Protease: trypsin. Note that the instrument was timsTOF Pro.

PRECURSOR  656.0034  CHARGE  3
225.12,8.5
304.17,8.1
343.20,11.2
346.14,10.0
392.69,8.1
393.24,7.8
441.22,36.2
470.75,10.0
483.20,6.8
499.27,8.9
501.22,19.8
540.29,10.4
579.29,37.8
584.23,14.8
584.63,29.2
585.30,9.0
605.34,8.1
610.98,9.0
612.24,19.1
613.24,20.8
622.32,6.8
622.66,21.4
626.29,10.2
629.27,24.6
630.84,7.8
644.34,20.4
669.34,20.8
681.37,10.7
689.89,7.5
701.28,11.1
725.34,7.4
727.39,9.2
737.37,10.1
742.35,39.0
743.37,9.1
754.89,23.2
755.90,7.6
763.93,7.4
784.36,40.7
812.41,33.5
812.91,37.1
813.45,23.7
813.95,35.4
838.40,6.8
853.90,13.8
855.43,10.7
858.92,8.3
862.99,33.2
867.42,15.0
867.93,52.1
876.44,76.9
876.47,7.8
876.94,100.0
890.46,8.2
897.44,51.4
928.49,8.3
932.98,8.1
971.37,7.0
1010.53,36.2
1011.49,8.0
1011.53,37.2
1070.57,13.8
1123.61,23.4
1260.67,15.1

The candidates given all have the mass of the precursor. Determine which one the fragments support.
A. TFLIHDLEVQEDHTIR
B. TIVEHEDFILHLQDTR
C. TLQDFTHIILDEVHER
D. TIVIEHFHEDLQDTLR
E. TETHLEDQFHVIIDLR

(C)
Matched ions (b and y): 2 for A, 2 for B, 17 for C, 2 for D and 1 for E.

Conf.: 99%
Fragment assignments:
304.17  y2
441.22  y3
540.29  y4
669.34  y5
784.36  y6
392.69  y6^2
897.44  y7
1010.53  y8
1123.61  y9
1260.67  y10
630.84  y10^2
681.37  y11^2
754.89  y12^2
812.41  y13^2
876.44  y14^2
584.63  y14^3
932.98  y15^2
343.20  b3
622.32  y10-NH3^2
867.42  y14-H2O^2
867.93  y14-NH3^2
499.27  int FTHI
812.91  y13^2 M+1
876.94  y14^2 M+1
1011.53  y8 M+1